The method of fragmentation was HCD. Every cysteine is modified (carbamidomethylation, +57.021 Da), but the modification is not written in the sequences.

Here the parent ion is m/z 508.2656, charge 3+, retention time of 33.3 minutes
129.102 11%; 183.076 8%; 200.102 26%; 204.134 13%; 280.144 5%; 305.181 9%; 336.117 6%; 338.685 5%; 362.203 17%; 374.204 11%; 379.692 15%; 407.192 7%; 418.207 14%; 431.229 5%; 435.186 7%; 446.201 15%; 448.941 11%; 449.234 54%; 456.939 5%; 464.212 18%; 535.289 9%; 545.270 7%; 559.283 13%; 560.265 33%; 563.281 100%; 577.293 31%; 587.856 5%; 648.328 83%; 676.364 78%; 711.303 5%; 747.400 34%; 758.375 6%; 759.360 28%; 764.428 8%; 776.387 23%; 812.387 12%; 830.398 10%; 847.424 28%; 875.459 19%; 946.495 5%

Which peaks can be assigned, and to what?
563.281 → b(5)
648.328 → y(7)
676.364 → b(6)
449.234 → y(5)
747.400 → b(7)
560.265 → y(6)-NH3
577.293 → y(6)
759.360 → y(8)-NH3
847.424 → y(9)
200.102 → internal-AQ
776.387 → y(8)
875.459 → b(8)
464.212 → b(4)
362.203 → y(4)
379.692 → y(8)-H2O 2+
446.201 → b(4)-H2O
204.134 → y(2)
559.283 → y(6)-H2O
129.102 → y(1)-H2O
374.204 → b(7) 2+
830.398 → y(9)-NH3
535.289 → a(5)
305.181 → y(3)
435.186 → internal-GYDV
545.270 → b(5)-H2O
758.375 → y(8)-H2O
336.117 → internal-GYD
338.685 → b(6) 2+
946.495 → b(9)
280.144 → y(6)-H2O 2+

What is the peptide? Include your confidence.
KGYDVIAQAQSGTGK
Posterior probability: 99%

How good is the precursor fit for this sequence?
Theoretical m/z = 508.2669, thus error = -2.5 ppm.

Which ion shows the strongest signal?
The peak at m/z 563.281 is assigned to b(5), which represents the first 5 residues (KGYDV), charge 1+.

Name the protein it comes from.
Eukaryotic initiation factor 4A-I (EIF4A1, P60842), residues 68 to 82; number of other genes with the same peptide: 1.

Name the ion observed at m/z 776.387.
The identity of the m/z 776.387 peak is y(8): the last 8 residues (QAQSGTGK), charge 1+.